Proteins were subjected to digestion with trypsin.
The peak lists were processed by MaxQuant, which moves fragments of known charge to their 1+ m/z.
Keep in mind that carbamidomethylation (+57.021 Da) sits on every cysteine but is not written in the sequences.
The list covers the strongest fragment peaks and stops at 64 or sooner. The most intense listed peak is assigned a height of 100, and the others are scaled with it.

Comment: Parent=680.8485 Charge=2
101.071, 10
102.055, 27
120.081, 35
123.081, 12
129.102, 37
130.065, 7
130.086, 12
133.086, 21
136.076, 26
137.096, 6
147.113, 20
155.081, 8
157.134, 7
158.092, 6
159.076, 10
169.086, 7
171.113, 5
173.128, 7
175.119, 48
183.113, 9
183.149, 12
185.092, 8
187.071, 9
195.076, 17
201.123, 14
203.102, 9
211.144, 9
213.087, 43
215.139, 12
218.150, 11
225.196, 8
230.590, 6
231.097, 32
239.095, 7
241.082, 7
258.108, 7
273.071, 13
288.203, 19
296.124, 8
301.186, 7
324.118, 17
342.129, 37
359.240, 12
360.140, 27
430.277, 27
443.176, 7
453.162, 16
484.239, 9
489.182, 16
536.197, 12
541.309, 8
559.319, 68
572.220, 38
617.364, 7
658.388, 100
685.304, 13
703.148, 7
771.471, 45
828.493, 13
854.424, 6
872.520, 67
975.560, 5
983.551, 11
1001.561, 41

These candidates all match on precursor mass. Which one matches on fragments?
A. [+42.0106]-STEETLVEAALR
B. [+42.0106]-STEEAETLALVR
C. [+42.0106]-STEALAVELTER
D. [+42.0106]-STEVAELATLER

[+42.0106]-STEETLVEAALR, option A. Number of matched b and y ions: 12 for A, 6 for B, 4 for C and 4 for D.

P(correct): 0.99
Fragment annotation: 102.06 a1; 158.09 y1-NH3; 175.12 y1; 203.10 a2; 213.09 b2-H2O; 215.14 int. TL; 231.10 b2; 288.20 y2; 342.13 b3-H2O; 359.24 y3; 360.14 b3; 430.28 y4; 489.18 b4; 541.31 y5-H2O; 559.32 y5; 572.22 b5-H2O; 658.39 y6; 685.30 b6-H2O; 771.47 y7; 872.52 y8; 983.55 y9-H2O; 1001.56 y9